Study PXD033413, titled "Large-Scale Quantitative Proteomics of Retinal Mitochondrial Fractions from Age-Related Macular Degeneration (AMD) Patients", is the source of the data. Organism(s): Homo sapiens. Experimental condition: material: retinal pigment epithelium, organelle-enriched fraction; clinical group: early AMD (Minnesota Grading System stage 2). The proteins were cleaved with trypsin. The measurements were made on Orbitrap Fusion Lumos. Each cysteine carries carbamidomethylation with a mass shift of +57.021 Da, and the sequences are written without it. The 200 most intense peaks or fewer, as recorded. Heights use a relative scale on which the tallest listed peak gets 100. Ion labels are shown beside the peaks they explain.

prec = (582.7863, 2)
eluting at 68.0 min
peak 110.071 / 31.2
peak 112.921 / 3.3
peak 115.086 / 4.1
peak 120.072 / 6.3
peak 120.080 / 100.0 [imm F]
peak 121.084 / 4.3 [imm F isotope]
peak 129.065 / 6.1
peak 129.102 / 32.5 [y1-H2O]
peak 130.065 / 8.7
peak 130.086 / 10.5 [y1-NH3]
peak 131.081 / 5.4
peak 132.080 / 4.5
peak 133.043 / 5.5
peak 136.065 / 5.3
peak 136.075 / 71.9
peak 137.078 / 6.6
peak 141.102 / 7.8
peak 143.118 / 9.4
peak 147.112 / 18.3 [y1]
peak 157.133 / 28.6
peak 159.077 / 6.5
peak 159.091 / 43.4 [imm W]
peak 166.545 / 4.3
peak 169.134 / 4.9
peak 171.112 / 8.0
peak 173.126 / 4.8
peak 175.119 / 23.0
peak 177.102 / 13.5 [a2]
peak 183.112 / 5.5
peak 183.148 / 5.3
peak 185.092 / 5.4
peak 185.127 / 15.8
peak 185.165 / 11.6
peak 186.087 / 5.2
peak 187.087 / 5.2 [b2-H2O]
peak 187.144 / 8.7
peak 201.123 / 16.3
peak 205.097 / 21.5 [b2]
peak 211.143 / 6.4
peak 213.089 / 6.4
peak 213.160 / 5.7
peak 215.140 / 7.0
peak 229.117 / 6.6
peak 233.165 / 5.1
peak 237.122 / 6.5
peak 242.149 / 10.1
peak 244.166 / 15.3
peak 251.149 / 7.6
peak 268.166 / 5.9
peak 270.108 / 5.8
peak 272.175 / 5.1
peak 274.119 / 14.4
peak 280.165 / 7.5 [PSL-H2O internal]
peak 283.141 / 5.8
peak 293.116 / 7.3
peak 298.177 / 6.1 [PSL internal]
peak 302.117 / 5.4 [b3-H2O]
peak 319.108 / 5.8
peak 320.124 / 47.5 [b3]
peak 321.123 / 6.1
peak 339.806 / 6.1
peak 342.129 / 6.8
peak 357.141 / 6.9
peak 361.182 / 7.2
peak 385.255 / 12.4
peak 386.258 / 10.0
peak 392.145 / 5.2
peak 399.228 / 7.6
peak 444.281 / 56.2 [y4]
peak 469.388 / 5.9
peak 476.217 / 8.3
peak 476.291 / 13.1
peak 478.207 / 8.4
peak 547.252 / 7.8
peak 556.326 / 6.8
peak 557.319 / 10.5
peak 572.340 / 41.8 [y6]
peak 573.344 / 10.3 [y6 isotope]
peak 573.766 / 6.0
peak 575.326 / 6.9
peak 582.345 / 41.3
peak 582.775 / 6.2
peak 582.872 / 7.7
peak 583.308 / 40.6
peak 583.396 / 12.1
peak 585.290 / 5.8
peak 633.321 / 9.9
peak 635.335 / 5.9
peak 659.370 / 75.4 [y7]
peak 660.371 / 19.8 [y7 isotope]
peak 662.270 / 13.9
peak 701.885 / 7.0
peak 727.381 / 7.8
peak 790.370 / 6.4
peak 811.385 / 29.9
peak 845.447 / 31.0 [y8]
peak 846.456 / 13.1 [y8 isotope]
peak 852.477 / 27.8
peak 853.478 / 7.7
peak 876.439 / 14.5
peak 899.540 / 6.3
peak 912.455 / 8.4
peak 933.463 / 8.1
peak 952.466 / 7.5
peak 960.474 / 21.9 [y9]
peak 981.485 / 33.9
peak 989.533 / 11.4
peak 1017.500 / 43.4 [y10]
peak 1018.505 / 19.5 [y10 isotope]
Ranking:
1. FGDWSGAPSLK | near certain, 99%
Molecular formula: C54H77N13O16; Calculated mass: 1163.5611 Da; Backbone bonds with an ion: 7 of 10; From protein: KICSTOR complex protein SZT2 (SZT2, Q5T011); Position in protein: 1166-1176; Measured neutral mass: 1163.558 Da; Order not fixed by the main ion series: G6-A7, P8-L10